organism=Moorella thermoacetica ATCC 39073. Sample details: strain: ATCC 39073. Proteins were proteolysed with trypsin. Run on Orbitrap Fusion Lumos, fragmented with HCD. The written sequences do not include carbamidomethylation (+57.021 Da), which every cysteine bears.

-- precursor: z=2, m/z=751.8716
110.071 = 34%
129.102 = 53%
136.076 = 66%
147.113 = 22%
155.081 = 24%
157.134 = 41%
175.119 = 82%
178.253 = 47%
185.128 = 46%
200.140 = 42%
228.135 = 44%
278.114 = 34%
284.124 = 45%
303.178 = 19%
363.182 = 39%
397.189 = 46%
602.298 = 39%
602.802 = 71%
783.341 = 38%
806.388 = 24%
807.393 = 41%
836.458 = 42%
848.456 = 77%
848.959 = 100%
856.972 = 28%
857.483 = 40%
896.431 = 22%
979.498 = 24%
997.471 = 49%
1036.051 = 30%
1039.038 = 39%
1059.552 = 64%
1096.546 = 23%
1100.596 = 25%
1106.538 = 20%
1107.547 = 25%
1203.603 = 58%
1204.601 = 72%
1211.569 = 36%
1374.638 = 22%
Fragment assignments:
y1 +R 175.119
y3 +GM 363.182
y7 783.341
y8 +I 896.431
y9 +T 997.471
y10 +V 1096.546
y11 +D 1211.569
y12 +Y 1374.638
Y immonium 136.076
Peptide candidates: {"KYDVTISFADGMR": "very strong"}
Mods: none | Formula: C66H103N17O21S | Monoisotopic mass: 1501.7235 Da | Precursor mass error: +3.4 ppm | Intensity explained: 22% | Cleavages seen: 8 of 12 | Order not shown by the fragments: S7-D10, G11-M12